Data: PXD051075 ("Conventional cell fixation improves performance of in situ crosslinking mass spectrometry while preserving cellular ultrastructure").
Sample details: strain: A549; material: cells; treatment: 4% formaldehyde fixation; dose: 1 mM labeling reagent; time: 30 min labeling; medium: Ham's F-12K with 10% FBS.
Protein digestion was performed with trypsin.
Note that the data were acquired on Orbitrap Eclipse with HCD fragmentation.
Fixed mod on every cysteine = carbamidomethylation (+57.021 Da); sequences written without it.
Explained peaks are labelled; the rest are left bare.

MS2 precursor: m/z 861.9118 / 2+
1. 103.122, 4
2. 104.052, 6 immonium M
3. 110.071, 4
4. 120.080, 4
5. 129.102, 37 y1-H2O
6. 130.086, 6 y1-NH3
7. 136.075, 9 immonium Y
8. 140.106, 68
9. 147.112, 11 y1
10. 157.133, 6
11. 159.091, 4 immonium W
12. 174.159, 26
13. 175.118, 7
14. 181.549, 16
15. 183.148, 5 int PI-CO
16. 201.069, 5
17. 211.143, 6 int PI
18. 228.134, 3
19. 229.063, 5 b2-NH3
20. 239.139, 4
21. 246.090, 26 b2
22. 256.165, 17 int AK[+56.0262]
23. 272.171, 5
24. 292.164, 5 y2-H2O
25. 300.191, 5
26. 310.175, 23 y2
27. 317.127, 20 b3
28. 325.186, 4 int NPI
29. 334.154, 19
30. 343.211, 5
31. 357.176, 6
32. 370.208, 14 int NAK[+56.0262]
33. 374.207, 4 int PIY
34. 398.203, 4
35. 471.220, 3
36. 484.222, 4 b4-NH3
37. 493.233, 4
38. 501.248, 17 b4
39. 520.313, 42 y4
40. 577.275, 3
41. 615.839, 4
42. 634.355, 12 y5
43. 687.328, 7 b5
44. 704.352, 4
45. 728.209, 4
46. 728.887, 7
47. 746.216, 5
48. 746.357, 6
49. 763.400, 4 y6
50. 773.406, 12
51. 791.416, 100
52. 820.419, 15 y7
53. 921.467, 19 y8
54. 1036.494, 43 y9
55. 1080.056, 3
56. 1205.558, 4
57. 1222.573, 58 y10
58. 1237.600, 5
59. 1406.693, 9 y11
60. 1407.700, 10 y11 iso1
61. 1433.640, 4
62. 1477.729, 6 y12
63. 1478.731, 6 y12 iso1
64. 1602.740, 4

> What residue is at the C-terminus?
K, that is, lysine.

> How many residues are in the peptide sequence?
It contains 14 residues.

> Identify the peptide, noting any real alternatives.
MNAK[+56.0262]WDTGENPIYK
Conf.: fairly high, 90%
Not ruled out: nothing close

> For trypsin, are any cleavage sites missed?
Zero missed sites.

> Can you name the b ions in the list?
b2, b3, b4 and b5.

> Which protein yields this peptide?
Integrin beta-1 (ITGB1, P05556, Homo sapiens), residues 771 to 784.